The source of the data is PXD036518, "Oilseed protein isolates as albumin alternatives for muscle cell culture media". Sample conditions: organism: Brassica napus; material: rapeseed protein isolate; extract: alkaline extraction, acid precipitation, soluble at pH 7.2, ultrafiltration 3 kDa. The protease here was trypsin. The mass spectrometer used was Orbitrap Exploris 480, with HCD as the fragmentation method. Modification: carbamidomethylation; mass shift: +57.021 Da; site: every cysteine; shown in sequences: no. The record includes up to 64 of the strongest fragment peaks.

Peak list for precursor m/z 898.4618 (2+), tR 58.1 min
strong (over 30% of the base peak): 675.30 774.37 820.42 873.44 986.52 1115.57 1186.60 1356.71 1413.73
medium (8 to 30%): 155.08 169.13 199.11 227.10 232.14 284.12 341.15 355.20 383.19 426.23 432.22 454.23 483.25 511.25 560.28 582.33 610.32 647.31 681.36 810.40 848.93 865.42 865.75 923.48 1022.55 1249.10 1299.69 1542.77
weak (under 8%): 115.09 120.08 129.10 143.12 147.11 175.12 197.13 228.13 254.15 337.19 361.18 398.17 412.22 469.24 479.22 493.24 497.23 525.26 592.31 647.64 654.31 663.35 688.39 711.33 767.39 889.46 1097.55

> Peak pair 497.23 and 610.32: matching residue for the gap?
The observed gap, 113.09, agrees with the residue mass of leucine or isoleucine (L/I), 113.08.

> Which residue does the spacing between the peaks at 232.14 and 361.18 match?
Subtraction gives 129.04, which matches the residue mass of glutamate (E) (129.04).

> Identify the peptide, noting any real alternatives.
1) VGPEGGLAELVVDQAEGR (high, 99%)

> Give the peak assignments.
* 175.12 = y1
* 232.14 = y2
* 361.18 = y3
* 432.22 = y4
* 560.28 = y5
* 675.30 = y6
* 774.37 = y7
* 873.44 = y8
* 986.52 = y9
* 1115.57 = y10
* 1186.60 = y11
* 1299.69 = y12
* 1356.71 = y13
* 1413.73 = y14
* 1542.77 = y15
* 820.42 = y16(2+)
* 848.93 = y17(2+)
* 254.15 = b3
* 383.19 = b4
* 497.23 = b6
* 610.32 = b7
* 681.36 = b8
* 810.40 = b9
* 923.48 = b10
* 1022.55 = b11
* 1097.55 = y10-H2O
* 479.22 = b6-H2O
* 592.31 = b7-H2O
* 663.35 = b8-H2O
* 129.10 = a2
* 355.20 = a4
* 469.24 = a6
* 889.46 = p-H2O(2+)
* 155.08 = int(GP)
* 199.11 = int(PE-CO)
* 227.10 = int(PE)
* 228.13 = int(GGL)
* 284.12 = int(GPE)
* 341.15 = int(GPEG)
* 454.23 = int(PEGGL)
* 525.26 = int(PEGGLA)

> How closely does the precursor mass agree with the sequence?
theoretical_mz=898.4629; error=-1.2 ppm.